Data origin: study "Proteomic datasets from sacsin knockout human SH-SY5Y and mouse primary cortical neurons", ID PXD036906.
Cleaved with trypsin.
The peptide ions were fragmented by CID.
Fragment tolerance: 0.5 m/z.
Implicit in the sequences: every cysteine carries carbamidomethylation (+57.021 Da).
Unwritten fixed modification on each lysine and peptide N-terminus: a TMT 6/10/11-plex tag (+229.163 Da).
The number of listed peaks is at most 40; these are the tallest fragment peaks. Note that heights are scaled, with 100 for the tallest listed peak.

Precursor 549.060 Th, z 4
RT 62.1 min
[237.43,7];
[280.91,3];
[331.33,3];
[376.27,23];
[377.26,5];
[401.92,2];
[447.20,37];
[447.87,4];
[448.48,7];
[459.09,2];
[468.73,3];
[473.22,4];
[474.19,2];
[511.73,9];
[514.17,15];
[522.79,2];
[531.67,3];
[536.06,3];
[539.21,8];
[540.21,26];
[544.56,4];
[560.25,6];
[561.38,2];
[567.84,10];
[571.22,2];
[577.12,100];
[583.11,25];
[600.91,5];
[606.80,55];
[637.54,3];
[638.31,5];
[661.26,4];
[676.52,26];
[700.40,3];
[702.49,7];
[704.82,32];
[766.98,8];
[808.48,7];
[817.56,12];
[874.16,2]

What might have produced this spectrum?
SLENEDKEETLAK, probability 99%

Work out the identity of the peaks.
376.27 (y(1)) | 377.26 (y(1) M+1) | 447.20 (y(2)) | 560.25 (y(3)) | 561.38 (y(3) M+1) | 661.26 (y(4)) | 702.49 (b(8) 2+) | 766.98 (b(9) 2+) | 817.56 (b(10) 2+)